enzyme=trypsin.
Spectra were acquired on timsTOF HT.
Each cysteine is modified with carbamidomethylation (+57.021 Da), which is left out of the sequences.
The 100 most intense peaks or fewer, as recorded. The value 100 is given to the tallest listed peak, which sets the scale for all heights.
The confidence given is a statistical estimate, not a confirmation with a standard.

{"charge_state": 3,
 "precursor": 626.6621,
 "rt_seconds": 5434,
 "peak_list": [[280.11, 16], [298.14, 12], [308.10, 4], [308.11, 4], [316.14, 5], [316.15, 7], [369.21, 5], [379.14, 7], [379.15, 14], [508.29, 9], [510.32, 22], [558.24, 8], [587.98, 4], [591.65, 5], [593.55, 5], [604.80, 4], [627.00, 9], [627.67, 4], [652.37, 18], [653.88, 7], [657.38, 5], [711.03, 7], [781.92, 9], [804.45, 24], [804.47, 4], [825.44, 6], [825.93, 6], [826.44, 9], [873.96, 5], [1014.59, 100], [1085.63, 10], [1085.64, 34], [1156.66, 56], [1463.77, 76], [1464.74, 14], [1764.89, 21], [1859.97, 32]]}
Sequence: LDSVCFAAPIFFHVVR [confident, 99%]
Elemental formula: C89H132N22O21S
Monoisotopic mass: 1876.9658 Da
Intensity explained: 67%
Bond coverage: 10 of 15
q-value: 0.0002
Neutral mass: 1876.964 Da
Peak annotations:
| m/z | ion |
|---|---|
| 510.32 | y4 |
| 804.45 | y6 +FF |
| 1014.59 | y8 +PI |
| 1085.63 | y9 +A |
| 1156.66 | y10 +A |
| 652.37 | y11++ +F |
| 1463.77 | y12 +C |
| 781.92 | y13++ +V |
| 825.44 | y14++ +S |
| 1764.89 | y15 +D |
| 316.15 | b3 +LDS |
| 298.14 | b3-H2O |
| 280.11 | internal CF-CO |
| 308.10 | internal CF |
| 379.15 | internal CFA |